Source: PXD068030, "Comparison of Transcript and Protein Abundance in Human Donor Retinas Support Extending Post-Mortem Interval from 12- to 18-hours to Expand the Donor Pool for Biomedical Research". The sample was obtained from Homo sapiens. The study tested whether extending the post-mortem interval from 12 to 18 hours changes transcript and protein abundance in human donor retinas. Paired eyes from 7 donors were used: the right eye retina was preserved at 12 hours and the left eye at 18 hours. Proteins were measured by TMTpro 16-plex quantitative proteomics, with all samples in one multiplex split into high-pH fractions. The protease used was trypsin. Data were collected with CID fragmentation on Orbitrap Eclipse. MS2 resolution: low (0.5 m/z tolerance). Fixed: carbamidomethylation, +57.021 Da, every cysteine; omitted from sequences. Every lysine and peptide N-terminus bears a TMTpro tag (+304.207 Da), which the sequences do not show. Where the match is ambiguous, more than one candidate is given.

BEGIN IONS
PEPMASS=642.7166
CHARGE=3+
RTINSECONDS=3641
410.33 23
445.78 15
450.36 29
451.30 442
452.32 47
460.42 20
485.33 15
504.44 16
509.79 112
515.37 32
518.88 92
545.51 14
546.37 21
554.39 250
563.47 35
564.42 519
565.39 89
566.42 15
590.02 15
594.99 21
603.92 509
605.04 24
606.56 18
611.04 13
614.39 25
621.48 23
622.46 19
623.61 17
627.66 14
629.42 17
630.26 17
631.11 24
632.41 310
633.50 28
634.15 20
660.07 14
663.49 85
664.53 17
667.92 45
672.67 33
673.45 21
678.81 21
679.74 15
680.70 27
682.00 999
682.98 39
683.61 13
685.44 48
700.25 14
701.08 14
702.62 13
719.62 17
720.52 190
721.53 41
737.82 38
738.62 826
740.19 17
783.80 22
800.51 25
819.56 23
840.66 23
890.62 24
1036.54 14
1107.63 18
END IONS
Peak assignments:
451.30  y1
452.32  y1 isotope
509.79  b6-H2O++
518.88  b6++
554.39  b7++
564.42  y2
565.39  y2 isotope
603.92  b8++
632.41  b9++
663.49  y3
664.53  y3 isotope
682.00  b10++
720.52  y4
721.53  y4 isotope
738.62  b11++
819.56  y5
890.62  y6
Peptide matches:
#1 DMRQ(deam)TVAVGVIK (more likely than not)
#2 DMR(cit)QTVAVGVIK (less likely)
These differ only in where the modification sits.
Measured neutral mass: 1925.128 Da